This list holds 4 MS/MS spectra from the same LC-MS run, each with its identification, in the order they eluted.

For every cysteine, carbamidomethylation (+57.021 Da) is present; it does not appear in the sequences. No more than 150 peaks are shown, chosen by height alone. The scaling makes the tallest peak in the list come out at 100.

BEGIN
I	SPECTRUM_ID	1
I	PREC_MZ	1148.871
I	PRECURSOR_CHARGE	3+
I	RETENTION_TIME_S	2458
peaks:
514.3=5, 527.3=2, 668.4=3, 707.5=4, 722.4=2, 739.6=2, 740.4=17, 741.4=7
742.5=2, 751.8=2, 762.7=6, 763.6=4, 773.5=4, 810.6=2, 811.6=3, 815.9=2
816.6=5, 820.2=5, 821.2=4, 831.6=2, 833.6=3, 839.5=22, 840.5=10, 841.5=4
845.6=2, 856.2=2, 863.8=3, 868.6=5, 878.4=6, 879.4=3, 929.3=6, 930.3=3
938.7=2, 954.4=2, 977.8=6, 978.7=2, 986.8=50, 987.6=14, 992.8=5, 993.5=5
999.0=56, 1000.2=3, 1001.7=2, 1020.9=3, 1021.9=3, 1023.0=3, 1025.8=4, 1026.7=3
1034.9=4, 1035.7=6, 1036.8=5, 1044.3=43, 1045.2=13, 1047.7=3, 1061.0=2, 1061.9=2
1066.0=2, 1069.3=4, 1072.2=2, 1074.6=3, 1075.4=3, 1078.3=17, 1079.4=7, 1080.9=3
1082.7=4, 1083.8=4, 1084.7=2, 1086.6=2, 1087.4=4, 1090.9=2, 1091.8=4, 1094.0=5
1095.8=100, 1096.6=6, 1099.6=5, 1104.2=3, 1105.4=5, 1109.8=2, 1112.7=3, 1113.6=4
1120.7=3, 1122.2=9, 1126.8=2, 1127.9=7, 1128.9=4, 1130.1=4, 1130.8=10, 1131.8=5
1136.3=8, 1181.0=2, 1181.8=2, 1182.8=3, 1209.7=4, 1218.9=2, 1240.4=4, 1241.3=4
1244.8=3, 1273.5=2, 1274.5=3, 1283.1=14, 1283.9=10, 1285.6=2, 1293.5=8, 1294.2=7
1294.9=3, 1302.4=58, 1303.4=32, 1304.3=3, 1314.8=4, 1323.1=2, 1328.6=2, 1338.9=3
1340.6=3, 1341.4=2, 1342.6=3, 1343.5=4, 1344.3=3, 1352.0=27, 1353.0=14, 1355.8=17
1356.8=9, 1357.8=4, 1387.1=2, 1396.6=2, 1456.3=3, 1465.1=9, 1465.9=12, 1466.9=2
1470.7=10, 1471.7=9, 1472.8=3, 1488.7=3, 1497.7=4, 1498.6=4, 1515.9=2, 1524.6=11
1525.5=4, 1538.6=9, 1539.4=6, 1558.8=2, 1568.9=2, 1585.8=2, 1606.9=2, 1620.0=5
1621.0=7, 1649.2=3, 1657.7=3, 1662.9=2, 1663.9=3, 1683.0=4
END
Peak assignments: 514.3 y4; 740.4 y6 +PE; 839.5 y7 +V; 1355.8 y12; 1470.7 y13 +D; 1585.8 y14 +D; 1283.1 y23++; 999.0 y27+++; 986.8 b18++; 1044.3 b19++ +D; 1302.4 b24++; 1352.0 b25++ +V; 1465.1 b27++ +PE; 1538.6 b28++ +F; 1293.5 b24-H2O++; 741.4 y6 isotope; 840.5 y7 isotope; 1356.8 y12 isotope; 1471.7 y13 isotope
Assignment: YGIDGQ[+0.9840]EDALRAGRKPEDDSWGADVPEFYGK with an M+2 precursor (prob. 0.90)
Bond coverage: 9 of 30

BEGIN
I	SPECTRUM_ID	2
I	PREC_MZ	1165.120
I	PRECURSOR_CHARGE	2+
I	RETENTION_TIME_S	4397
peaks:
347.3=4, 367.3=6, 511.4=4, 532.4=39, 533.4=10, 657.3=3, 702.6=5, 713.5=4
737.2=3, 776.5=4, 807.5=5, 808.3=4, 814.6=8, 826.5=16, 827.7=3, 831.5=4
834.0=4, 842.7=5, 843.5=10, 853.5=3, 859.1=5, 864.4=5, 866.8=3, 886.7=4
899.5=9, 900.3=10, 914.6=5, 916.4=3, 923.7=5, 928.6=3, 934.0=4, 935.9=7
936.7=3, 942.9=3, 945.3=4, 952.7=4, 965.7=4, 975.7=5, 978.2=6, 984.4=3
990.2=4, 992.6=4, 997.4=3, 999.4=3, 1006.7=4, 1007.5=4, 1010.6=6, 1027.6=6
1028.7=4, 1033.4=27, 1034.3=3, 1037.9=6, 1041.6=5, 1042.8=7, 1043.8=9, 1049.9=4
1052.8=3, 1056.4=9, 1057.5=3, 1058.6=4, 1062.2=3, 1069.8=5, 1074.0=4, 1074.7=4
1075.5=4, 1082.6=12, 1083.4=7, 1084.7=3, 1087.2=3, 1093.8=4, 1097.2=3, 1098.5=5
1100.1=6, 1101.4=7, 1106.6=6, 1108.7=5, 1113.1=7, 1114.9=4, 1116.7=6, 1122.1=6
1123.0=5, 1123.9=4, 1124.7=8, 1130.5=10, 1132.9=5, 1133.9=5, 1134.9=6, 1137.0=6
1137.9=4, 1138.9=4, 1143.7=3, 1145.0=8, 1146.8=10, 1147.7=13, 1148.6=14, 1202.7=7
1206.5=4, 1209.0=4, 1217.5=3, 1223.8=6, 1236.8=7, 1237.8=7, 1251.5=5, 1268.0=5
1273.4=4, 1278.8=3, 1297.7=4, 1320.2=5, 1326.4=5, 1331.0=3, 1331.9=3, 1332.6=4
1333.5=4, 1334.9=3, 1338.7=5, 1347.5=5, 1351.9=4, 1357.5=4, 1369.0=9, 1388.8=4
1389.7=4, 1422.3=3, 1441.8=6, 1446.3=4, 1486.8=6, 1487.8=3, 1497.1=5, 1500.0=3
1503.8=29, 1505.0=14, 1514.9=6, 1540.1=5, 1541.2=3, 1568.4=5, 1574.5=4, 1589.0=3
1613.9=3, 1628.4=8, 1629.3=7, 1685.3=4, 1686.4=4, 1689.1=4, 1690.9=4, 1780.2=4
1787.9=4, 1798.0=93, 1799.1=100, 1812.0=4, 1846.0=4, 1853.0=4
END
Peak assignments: 532.4 y5; 702.6 y7 +GI; 1093.8 y10 +DYL; 1503.8 y14; 826.5 b9; 1236.8 b13; 1514.9 b15 +DY; 1798.0 b18 +LGI; 1388.8 y13-H2O; 367.3 b4-H2O; 533.4 y5 isotope; 827.7 b9 isotope; 1389.7 y13-H2O isotope; 1505.0 y14 isotope; 1799.1 b18 isotope
Assignment: IAAEAIAGEPAEIDYLGIPAVVF (prob. 0.90)
Bond coverage: 5 of 22
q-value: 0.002

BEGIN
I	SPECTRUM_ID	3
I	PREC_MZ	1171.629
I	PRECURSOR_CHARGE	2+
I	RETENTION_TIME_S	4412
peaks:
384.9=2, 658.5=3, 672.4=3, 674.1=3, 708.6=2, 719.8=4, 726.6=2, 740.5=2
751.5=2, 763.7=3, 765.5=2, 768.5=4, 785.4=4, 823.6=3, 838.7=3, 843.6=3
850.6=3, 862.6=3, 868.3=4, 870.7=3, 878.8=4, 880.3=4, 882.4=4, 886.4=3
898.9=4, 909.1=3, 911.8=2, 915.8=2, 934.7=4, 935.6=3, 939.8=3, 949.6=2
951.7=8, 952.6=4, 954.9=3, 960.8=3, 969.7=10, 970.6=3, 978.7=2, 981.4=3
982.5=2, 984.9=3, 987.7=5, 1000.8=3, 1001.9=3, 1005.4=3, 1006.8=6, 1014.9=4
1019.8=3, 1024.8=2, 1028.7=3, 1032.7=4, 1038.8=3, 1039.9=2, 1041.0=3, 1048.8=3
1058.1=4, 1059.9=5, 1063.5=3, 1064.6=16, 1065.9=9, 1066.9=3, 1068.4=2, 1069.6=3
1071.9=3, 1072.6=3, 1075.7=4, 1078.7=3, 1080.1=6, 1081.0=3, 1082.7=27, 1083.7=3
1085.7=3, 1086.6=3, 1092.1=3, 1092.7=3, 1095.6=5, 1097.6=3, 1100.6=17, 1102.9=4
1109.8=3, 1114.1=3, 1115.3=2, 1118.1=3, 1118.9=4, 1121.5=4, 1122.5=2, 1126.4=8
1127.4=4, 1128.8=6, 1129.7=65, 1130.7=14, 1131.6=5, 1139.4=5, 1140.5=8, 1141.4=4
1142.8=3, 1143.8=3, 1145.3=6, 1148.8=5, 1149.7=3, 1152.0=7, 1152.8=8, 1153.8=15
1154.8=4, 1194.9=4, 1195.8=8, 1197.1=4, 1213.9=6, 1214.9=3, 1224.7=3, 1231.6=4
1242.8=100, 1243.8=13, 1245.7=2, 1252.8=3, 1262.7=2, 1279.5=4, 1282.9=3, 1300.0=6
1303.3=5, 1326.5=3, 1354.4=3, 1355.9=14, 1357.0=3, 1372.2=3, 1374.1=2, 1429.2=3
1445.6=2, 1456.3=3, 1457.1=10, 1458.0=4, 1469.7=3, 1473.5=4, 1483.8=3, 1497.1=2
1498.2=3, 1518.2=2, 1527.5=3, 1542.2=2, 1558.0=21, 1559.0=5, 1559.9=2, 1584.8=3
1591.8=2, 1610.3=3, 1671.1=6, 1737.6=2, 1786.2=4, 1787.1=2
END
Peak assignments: 862.6 y8; 1032.7 y10 +AV; 1129.7 y11 +P; 1242.8 y12 +L; 1355.9 y13 +I; 1457.1 y14 +T; 1558.0 y15 +T; 1671.1 y16 +I; 672.4 b6; 987.7 b9 +ITT; 1100.6 b10 +I; 1213.9 b11 +L; 768.5 b7-NH3; 969.7 b9-H2O; 1082.7 b10-H2O; 1195.8 b11-H2O; 1130.7 y11 isotope; 1214.9 b11 isotope; 1243.8 y12 isotope; 1357.0 y13 isotope; 1458.0 y14 isotope; 1559.0 y15 isotope
Assignment: IDQSLDITTILPAVQ[+0.9840]EAIESGK (prob. 0.85)
Bond coverage: 8 of 21
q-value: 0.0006

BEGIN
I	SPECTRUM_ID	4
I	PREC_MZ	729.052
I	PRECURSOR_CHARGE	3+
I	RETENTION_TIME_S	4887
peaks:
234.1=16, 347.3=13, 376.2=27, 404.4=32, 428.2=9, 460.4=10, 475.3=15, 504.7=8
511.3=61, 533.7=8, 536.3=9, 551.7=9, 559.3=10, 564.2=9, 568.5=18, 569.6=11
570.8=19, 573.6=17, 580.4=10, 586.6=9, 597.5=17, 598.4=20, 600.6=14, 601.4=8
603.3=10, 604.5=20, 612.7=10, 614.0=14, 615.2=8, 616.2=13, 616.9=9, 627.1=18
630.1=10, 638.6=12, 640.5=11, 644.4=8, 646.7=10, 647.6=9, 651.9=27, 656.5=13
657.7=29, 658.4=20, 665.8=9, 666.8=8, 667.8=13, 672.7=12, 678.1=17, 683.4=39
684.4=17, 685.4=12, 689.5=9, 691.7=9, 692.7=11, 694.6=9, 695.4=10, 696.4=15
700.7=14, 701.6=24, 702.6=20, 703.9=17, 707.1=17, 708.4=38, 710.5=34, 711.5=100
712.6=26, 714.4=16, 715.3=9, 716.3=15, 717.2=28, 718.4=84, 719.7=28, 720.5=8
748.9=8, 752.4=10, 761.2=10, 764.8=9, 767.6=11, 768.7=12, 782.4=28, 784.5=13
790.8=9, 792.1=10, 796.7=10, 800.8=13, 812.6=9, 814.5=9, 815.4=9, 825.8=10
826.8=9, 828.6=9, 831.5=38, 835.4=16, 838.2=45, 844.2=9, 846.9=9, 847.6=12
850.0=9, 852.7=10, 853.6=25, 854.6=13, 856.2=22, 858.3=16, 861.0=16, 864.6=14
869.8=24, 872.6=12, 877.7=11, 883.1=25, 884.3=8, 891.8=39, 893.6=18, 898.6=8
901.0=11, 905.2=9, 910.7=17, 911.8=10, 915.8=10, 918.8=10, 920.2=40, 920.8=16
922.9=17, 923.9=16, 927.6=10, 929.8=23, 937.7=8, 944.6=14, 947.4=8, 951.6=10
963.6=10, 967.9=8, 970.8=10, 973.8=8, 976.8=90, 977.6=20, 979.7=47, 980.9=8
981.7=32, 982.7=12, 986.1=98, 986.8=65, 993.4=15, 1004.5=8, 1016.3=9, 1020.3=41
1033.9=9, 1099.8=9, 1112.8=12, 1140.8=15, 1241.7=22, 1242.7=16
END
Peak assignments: 234.1 y2 +SK; 347.3 y3 +I; 404.4 y4 +G; 475.3 y5 +A; 718.4 y7 +NE; 831.5 y8 +L; 944.6 y9 +L; 638.6 y12++ +AME; 937.7 y18++; 986.1 y19++ +P; 683.4 b6; 782.4 b7 +V; 853.6 b8 +A; 981.7 b10 +GA; 1241.7 b12 +ME; 678.1 b13++ +L; 856.2 b16++ +LNE; 891.8 b17++ +A; 920.2 b18++ +G; 976.8 b19++ +I; 1020.3 b20++ +S; 684.4 b6 isotope; 854.6 b8 isotope; 982.7 b10 isotope; 1242.7 b12 isotope
Assignment: LTPEQ[+0.9840]IVAGAMELLNEAGISK (prob. 0.85)
Bond coverage: 15 of 20
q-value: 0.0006

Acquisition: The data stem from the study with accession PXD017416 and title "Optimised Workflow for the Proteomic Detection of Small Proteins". Species sampled: Bacillus subtilis subsp. subtilis str. 168. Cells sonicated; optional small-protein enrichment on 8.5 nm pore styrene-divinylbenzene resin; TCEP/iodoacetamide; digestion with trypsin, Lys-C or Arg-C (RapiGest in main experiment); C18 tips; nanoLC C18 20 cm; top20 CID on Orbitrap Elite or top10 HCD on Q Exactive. Sample details: strain: 168 trp+; material: cells (intracellular proteins); extract: Lys-C digest; method: LTQ Orbitrap Elite, CID. The peptides result from digestion with trypsin. Ion dissociation was performed by CID. Fragment masses are of low resolution, good to about 0.5 m/z.